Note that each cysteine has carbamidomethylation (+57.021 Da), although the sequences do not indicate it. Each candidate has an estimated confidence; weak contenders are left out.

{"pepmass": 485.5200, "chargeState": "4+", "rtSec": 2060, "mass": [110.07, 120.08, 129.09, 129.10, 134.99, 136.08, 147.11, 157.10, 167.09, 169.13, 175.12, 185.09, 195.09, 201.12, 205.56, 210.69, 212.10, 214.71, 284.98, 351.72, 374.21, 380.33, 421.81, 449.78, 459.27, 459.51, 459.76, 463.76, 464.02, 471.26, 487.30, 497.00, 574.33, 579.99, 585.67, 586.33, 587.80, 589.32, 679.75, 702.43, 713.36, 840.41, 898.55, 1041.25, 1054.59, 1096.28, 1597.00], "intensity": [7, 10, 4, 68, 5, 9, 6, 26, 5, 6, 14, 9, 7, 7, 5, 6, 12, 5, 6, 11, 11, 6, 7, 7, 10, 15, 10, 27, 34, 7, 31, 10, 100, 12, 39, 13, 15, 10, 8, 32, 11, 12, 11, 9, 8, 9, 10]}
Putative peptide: SPNSTSRPTLPVKSLAQR
Match confidence: probable, 90%
Runners-up: none in contention
Modified residues: none | Elemental formula: C82H143N27O27 | Monoisotopic mass: 1938.0647 Da | Mass error: -7.1 ppm | Intensity explained: 53% | Organism: Homo sapiens
Fragment matches:
175.12  y1
374.21  y3
487.30  y4
574.33  y5
702.43  y6
351.72  y6++
898.55  y8
449.78  y8++
585.67  y16+++
463.76  y17++++
185.09  b2
157.10  a2
201.12  internal SL
212.10  internal PN
464.02  y17++++ M+1

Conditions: The analysed material came from Homo sapiens. Fragmentation | HCD.